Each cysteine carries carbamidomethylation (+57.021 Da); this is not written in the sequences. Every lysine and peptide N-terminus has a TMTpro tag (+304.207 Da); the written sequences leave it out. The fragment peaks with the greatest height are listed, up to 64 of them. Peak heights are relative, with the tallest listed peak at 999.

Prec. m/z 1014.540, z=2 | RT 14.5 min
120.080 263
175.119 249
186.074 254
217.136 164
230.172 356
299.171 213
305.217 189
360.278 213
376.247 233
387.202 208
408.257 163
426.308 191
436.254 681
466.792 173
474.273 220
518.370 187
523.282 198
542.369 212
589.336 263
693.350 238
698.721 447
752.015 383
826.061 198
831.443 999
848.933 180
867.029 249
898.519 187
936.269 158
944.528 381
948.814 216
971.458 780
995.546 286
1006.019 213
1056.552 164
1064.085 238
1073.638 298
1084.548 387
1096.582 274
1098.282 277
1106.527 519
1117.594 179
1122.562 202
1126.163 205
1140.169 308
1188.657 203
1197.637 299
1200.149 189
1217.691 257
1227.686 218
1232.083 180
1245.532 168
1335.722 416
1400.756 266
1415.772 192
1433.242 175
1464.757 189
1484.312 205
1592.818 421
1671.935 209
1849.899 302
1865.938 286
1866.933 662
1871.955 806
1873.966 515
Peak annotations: 120.080 is Imm-F, 175.119 is y1+, 299.171 is VGAA internal, 408.257 is a1+, 436.254 is b1+, 693.350 is b3+, 831.443 is y8+, 944.528 is y9+, 971.458 is b5+, 1006.019 is parent-NH3++, 1056.552 is a6+, 1084.548 is b6+, 1188.657 is y11+, 1197.637 is b7+, 1335.722 is y12+, 1464.757 is y13+, 1592.818 is y14+
Best hit: MQEFMILPVGAANFR
Estimated confidence: 0.99
Mods: only the fixed ones
Elemental formula: C86[13C]7H147N21[15N]2O23S2
Matched intensity: 33%
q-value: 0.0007
Source protein: Alpha-enolase (ENO1, P06733)
Precursor neutral mass: 2027.065 Da
Order taken from the database: P8-F14

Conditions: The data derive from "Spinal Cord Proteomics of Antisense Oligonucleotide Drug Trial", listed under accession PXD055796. Source species: Homo sapiens. Conditions of this sample: run type: fraction series; material: spinal cord tissue; extract: high-pH reversed-phase peptide fraction; fraction: 28. Proteins were proteolysed with trypsin. Fragmentation was carried out by HCD, with Orbitrap Astral as the instrument.